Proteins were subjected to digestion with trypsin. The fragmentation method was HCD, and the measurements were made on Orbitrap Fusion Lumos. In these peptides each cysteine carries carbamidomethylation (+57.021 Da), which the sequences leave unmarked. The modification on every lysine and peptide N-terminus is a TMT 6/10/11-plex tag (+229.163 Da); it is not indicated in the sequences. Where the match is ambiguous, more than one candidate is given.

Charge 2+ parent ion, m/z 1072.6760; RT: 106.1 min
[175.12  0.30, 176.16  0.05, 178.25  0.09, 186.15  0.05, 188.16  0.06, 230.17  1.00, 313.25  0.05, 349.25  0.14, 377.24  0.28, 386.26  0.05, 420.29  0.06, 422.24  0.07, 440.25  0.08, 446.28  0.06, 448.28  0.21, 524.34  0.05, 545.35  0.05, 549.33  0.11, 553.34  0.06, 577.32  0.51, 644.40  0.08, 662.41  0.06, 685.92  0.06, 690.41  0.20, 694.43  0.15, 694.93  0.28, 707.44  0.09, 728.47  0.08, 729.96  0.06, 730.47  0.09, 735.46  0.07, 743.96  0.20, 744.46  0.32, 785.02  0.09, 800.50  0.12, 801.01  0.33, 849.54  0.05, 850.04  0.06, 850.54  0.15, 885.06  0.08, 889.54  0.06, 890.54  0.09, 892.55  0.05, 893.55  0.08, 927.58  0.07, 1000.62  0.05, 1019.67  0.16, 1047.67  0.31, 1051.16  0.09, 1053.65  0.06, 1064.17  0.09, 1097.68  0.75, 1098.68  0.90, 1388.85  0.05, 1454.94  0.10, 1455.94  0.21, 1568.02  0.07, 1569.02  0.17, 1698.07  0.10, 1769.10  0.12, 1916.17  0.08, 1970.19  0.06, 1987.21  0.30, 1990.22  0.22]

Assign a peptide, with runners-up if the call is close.
FAELKPAATVIVATVR
Assignment confidence: very high, 99%

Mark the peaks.
whole tag = 230.17, y11 13C = 1098.68, y11 = 1097.68, b3 = 577.32, b10++ 13C = 744.46, b5 = 1047.67, y1 = 175.12, b1 = 377.24, b2 = 448.28, b4 = 690.41, b10++ = 743.96, a5 = 1019.67, b9++ = 694.43, a1 = 349.25, b11++ = 800.50, a3 = 549.33, y12 = 1454.94, precursor-NH3++ = 1064.17, PAATV internal = 440.25, y13 = 1568.02, y4 = 446.28, PAATVI internal = 553.34, a4 = 662.41, b12++ = 850.04, a2 = 420.29, y5 = 545.35, y10 = 1000.62

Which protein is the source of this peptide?
Formate--tetrahydrofolate ligase 1 (fhs1, Q251P8), residues 317 to 332.